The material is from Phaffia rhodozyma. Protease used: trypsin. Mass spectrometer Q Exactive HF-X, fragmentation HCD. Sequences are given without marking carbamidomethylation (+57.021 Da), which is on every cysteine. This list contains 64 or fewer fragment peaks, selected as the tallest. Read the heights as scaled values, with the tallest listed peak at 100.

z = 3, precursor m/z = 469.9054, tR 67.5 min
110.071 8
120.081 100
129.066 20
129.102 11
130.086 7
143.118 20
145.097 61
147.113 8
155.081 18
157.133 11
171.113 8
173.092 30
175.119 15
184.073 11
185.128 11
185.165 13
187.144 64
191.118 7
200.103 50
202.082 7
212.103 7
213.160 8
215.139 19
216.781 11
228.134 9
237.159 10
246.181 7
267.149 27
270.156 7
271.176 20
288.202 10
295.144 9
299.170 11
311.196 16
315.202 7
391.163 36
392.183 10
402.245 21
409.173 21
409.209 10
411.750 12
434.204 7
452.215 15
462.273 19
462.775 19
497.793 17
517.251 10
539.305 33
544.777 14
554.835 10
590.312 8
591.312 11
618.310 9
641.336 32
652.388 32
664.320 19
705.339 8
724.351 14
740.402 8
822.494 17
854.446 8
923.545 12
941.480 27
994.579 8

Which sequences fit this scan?
TAFFSNVSHELR, probability 99%

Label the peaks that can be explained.
Imm-H (110.071), Imm-F (120.081), a2 (145.097), b2-H2O (155.081), b2 (173.092), y1 (175.119), y2-NH3 (271.176), y2 (288.202), y9(2+) (544.777), y10(2+) (618.310), y5 (641.336), y6 (740.402), y7 (854.446), y8 (941.480)

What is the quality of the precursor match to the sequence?
Compared with the calculated m/z (469.9054), the error amounts to +0.1 ppm.